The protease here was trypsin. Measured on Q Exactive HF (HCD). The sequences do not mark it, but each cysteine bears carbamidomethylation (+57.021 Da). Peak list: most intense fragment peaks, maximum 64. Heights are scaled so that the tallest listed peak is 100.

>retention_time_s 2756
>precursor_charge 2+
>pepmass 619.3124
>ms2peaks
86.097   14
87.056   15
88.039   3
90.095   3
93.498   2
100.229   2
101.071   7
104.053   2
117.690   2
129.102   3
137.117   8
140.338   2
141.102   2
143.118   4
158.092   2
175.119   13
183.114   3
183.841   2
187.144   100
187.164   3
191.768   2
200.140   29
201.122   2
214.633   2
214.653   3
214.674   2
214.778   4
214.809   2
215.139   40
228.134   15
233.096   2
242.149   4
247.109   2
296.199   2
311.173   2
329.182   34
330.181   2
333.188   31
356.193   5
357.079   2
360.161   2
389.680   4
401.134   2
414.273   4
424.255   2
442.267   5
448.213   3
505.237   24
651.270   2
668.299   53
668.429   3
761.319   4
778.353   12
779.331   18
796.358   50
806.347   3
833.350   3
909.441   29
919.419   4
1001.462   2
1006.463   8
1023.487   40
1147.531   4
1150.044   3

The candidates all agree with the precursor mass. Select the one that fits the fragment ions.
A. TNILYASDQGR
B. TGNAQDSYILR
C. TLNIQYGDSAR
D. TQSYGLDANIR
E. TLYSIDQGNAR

C. Per candidate, the matched b and y ions number 5 for A, 1 for B, 11 for C, 1 for D and 3 for E.

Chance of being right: 99%
Fragment matches:
- L/I immonium, 86.097
- N immonium, 87.056
- D immonium, 88.039
- Q immonium, 101.071
- y1-17, 158.092
- y1, 175.119
- a2, 187.144
- int(LN-28), 200.140
- b2, 215.139
- int(LN), 228.134
- int(IQ), 242.149
- b3-18, 311.173
- b3, 329.182
- y3, 333.188
- int(NIQ), 356.193
- y7-18^2, 389.680
- a4, 414.273
- b4-18, 424.255
- b4, 442.267
- y4, 448.213
- y5, 505.237
- y6-17, 651.270
- y6, 668.299
- y7-18, 778.353
- y7-17, 779.331
- y7, 796.358
- y8, 909.441
- y9-17, 1006.463
- y9, 1023.487